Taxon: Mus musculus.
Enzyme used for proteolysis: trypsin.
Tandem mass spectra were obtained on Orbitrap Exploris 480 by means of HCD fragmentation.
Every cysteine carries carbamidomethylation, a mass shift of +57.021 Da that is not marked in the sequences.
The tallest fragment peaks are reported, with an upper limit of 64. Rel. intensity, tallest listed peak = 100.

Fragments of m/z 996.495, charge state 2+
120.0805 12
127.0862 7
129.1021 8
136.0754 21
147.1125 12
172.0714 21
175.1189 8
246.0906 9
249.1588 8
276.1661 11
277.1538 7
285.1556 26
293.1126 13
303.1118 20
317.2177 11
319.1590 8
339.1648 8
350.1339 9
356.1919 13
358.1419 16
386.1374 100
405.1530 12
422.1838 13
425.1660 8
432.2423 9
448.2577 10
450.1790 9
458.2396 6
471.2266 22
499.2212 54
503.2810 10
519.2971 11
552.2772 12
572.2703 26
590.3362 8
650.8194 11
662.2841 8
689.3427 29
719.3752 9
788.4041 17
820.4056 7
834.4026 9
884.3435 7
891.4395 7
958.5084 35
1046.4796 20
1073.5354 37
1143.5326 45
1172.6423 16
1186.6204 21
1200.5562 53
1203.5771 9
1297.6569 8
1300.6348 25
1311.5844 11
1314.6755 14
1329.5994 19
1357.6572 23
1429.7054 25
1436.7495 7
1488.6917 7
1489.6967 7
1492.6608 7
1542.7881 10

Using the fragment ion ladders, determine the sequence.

For precursor m/z 996.495 and charge 2+: neutral mass 1990.975 Da.

y ladder as read from the C-terminus, with water plus a proton (19.018) as the base:
y1 175.1189: +156.1011 = R
y2 276.1661: +101.0472 = T
y4 552.2772: +276.1111 = a gap that could be E + F
y5 689.3427: +137.0655 = H
y6 788.4041: +99.0614 = V
y8 958.5084: +170.1043 = a gap that could be A + V, or G + L/I
y9 1073.5354: +115.0270 = D
y10 1186.6204: +113.0850 = L/I
y11 1314.6755: +128.0551 = Q
y12 1429.7054: +115.0299 = D
y13 1542.7881: +113.0827 = L/I
From the end of the y ladder to the whole peptide (MH+): 449.19 = a gap (residues unknown)

b ions read from the N-terminal end; the starting point is a proton (1.007):
b2 246.0906: +245.0833 = a gap that could be M + N
b3 303.1118: +57.0212 = G
b4 450.1790: +147.0672 = F

Reading, N- to C-terminus: (245.0833 Da)GFLDQLD(170.1043 Da)VH(276.1111 Da)TR (unresolved stretches are given as masses). Each L may be isoleucine.

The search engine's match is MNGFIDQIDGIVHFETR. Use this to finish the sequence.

Gap 245.0833 -> MN (245.083)
Gap 170.1043 -> GI (170.106)
Gap 276.1111 -> FE (276.111)
Peptide mass: 1990.957 Da (calculated).

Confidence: 0.90
Fragment annotation:
m/z 175.1189: y1
m/z 276.1661: y2
m/z 552.2772: y4
m/z 689.3427: y5
m/z 788.4041: y6
m/z 958.5084: y8
m/z 1073.5354: y9
m/z 1186.6204: y10
m/z 1314.6755: y11
m/z 1429.7054: y12
m/z 1542.7881: y13
m/z 246.0906: b2
m/z 303.1118: b3
m/z 450.1790: b4
m/z 1297.6569: y11-17
m/z 422.1838: a4
m/z 120.0805: immonium F